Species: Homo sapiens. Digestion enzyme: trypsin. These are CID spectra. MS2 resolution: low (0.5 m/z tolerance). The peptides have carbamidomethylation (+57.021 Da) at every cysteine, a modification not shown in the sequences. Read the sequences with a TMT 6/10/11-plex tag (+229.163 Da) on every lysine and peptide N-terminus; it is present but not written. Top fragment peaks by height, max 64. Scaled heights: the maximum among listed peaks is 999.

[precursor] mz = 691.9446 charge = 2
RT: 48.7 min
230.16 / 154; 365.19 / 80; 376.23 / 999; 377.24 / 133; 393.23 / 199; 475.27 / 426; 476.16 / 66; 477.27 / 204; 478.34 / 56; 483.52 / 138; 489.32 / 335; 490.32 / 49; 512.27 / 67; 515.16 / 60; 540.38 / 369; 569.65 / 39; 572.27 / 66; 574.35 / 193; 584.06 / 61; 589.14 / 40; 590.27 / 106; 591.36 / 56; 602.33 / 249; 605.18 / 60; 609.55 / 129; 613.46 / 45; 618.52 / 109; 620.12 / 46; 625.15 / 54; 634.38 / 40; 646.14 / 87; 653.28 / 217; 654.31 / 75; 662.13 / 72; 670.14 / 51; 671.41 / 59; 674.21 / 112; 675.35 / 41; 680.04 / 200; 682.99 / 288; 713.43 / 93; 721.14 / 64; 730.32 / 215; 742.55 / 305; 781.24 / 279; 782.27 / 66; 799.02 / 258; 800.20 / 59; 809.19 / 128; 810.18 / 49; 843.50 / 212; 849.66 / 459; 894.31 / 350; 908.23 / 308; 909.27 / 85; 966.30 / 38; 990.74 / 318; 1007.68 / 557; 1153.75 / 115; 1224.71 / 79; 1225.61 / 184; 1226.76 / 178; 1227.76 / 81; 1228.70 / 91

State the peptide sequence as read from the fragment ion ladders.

In neutral form, the 2+ precursor at m/z 691.9446 has a mass of 1381.875 Da.

Starting from water plus a proton (19.018), the y series reads from the C-terminus:
y1 376.23: +357.21 = K(+229.16)
y2 489.32: +113.09 = L/I
y3 602.33: +113.01 = L/I
y4 730.32: +127.99 = Q
y5 843.50: +113.18 = L/I
y6 990.74: +147.24 = F
From: last y ion; to: whole peptide (MH+); difference: 392.14 = Y with the terminal +229.16

b series, read from the N-terminus, starting from a proton (1.007):
b1 393.23: +392.22 = Y with the terminal +229.16
b2 540.38: +147.15 = F
b3 653.28: +112.90 = L/I
b4 781.24: +127.96 = Q
b5 894.31: +113.07 = L/I
b6 1007.68: +113.37 = L/I
From the final b ion to the full peptide (MH+, water subtracted): 357.19 = K(+229.16)

The peptide YFLQLLK is the match, with a theoretical mass of 1381.874 Da. Telling L from I takes more than these masses.

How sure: almost certain
Ions assigned: y1 376.23; b6 1007.68; b2 540.38; b5 894.31; y2 489.32; y6 990.74; parent-18^2 682.99; b4 781.24; y3 602.33; b3 653.28; y4 730.32; y5 843.50; b1 393.23; y1 13C 377.24; y4-17 713.43; a1 365.19; b3 13C 654.31; a2 512.27; b4 13C 782.27; a3 625.15; y2 13C 490.32